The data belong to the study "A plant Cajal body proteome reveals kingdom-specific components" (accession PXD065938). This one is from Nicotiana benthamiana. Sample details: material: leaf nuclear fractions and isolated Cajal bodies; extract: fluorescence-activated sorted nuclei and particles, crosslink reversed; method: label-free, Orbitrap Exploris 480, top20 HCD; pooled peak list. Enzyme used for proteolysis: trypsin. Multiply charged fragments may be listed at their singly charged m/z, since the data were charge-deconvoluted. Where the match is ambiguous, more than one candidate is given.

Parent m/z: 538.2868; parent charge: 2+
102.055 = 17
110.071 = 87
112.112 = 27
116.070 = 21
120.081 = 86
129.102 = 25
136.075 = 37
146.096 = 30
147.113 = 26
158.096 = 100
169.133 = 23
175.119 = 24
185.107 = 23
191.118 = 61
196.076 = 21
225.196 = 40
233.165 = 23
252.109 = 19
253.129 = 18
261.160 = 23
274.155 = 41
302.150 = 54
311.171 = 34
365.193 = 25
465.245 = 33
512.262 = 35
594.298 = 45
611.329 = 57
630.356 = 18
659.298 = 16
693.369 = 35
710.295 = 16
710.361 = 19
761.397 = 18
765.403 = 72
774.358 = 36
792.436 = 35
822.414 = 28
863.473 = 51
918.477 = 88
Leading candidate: (+26)-WAVVNFSAR
Confidence in the match: leaning, 80%
Explained peaks: 175.119 -> y1+ | 594.298 -> y5+ | 693.369 -> y6+ | 792.436 -> y7+ | 863.473 -> y8+ | 365.193 -> b3-H2O+ | 185.107 -> a1+ | 120.081 -> imm. F